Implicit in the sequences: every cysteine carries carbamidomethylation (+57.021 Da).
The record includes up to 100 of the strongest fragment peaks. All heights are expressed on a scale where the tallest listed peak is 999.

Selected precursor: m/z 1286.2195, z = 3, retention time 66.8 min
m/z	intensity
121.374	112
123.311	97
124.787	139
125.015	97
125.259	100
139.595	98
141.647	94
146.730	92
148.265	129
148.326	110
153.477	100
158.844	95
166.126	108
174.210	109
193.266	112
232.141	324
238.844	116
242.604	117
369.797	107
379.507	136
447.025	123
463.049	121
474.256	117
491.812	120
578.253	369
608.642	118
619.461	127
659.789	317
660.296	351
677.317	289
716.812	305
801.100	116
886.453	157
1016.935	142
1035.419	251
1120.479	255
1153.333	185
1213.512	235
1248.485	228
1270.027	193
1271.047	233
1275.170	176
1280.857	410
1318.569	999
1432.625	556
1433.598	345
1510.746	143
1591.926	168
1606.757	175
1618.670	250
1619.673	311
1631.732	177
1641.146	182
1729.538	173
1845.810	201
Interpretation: MGEMASSHGSTTATGSAGGFWGGLWNPNGNCVVCWGR, 60%
Neutral mass: 3855.637 Da
Peak labels:
* 232.141 = y2
* 578.253 = y4
* 659.789 = y11++
* 660.296 = y5-NH3
* 677.317 = y5
* 716.812 = y12++
* 1248.485 = b13
* 1270.027 = b26++
* 1318.569 = y11
* 1432.625 = y12
* 1618.670 = y13
* 1619.673 = y13 iso1
* 1845.810 = y16

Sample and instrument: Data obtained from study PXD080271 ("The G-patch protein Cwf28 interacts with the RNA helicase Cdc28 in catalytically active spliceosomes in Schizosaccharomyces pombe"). The sample comes from Schizosaccharomyces pombe. Experimental condition: strain: h- cwf28-TAP::KanMX4; genotype: Cwf28 C-terminally TAP-tagged; material: tandem affinity purification eluate from cells; treatment: bait: Cwf28-TAP; medium: YE + 5S, 32 °C; extract: tandem affinity purification, tryptic digest. The proteins underwent trypsin digestion. Setup: LTQ Orbitrap Elite, HCD.